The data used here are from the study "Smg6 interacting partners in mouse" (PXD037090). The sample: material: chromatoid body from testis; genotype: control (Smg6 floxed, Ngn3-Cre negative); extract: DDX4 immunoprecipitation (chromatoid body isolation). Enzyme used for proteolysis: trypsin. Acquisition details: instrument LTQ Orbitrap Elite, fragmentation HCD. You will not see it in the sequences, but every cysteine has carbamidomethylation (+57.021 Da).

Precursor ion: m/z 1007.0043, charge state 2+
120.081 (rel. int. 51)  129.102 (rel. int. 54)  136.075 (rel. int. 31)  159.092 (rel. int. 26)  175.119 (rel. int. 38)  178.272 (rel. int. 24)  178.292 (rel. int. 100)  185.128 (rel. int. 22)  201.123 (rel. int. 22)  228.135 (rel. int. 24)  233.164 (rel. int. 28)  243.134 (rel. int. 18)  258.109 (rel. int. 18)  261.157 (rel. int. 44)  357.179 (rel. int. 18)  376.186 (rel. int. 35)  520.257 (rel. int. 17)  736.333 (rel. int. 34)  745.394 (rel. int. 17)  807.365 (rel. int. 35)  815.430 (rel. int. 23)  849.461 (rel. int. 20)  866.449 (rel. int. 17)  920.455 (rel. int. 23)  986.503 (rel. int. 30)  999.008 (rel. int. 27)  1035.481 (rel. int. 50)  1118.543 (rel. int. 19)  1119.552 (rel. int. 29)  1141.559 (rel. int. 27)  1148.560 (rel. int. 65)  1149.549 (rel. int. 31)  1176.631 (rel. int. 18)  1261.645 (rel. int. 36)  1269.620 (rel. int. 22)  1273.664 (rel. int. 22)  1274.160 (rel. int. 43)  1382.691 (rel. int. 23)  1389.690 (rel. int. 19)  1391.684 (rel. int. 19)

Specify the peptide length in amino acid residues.
It contains 18 residues.

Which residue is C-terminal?
Lysine, K.

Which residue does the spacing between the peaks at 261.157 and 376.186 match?
The spacing of 115.029 matches aspartate (D), whose residue mass is 115.027.

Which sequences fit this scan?
FLDFTQLIDLASECVGGK 99%

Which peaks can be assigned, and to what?
m/z 1148.560: y11
m/z 129.102: y1-H2O
m/z 120.081: Imm-F
m/z 1035.481: y10
m/z 261.157: b2
m/z 1261.645: y12
m/z 376.186: b3
m/z 807.365: y8
m/z 736.333: y7
m/z 233.164: a2
m/z 920.455: y9
m/z 1389.690: y13
m/z 520.257: y5